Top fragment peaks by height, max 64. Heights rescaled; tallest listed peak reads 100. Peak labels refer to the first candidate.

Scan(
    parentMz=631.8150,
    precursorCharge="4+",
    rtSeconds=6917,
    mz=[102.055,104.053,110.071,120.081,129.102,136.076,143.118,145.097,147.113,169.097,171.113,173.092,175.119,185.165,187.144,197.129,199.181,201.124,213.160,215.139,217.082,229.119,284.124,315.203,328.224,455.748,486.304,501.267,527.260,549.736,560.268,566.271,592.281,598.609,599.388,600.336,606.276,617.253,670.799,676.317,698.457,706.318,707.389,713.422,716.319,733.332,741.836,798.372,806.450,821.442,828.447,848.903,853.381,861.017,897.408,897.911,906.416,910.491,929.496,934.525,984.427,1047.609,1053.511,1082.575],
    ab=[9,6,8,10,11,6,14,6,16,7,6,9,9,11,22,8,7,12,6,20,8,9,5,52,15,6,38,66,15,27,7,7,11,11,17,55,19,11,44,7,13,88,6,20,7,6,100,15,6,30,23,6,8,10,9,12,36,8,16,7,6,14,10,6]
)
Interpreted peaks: {"147.113": "y(1)+", "315.203": "y(3)+", "501.267": "y(5)+", "600.336": "y(6)+", "713.422": "y(7)+", "828.447": "y(8)+", "929.496": "y(9)+", "217.082": "b(2)+", "617.253": "b(5)+", "716.319": "b(6)+", "853.381": "b(7)+", "984.427": "b(8)+", "549.736": "b(9)++", "606.276": "b(10)++", "670.799": "b(11)++", "706.318": "b(12)++", "741.836": "b(13)++", "798.372": "b(14)++", "848.903": "b(15)++", "566.271": "b(15)+++", "906.416": "b(16)++", "129.102": "y(1)-H2O+", "201.124": "y(2)-NH3+", "897.408": "b(16)-H2O++", "897.911": "b(16)-NH3++", "169.097": "int PA", "185.165": "int LV-CO", "187.144": "int LT-CO", "197.129": "int LT-H2O", "213.160": "int LV", "215.139": "int LT", "229.119": "int DL", "284.124": "int GEP", "102.055": "Imm-E", "104.053": "Imm-M", "110.071": "Imm-H"}
Proposed sequence: TDREDVHMNIEAALTDLVGEPAK (0.99)
Mods: none | Backbone bonds with an ion: 17 of 22 | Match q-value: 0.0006
Likely interfering peptide: ATVPLKDELDIVIPTIR/3 at m/z 631.71, with b(2)+ 173.092, y(1)+ 175.119, y(4)+ 486.304, y(5)+ 599.388, y(6)+ 698.457, b(10)+ 1082.575

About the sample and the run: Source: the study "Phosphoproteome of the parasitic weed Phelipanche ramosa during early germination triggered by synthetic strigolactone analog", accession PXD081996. Sample details: organism: Phelipanche ramosa; material: seeds. Digested with trypsin. The peptide ions were fragmented by HCD; the mass spectrometer was Orbitrap Exploris 240.